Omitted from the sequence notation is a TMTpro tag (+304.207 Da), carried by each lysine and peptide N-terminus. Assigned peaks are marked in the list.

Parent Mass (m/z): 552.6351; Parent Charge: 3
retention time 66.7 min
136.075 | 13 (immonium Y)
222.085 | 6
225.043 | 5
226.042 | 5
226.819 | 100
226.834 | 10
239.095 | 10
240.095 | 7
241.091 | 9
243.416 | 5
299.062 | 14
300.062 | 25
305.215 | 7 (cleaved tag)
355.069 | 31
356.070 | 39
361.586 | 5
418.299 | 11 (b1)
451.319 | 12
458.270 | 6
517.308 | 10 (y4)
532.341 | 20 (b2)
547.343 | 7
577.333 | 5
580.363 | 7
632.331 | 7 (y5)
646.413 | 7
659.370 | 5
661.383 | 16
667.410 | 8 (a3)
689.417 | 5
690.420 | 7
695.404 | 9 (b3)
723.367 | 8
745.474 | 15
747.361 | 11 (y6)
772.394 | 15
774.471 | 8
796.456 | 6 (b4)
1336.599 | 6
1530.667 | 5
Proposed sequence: LNYTIDDTLQR (confidence 0.99)
Modified residues: only the fixed ones | Mass error: -1.0 ppm | Intensity explained: 20% | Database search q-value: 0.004 | Protein's organism: Bdellovibrio bacteriovorus | Measured neutral mass: 1654.883 Da

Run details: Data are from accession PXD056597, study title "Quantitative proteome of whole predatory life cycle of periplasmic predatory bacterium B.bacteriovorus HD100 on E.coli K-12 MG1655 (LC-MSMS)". Organism: Bdellovibrio bacteriovorus HD100. Protein digestion was performed with trypsin. MS instrument: Orbitrap Fusion Lumos.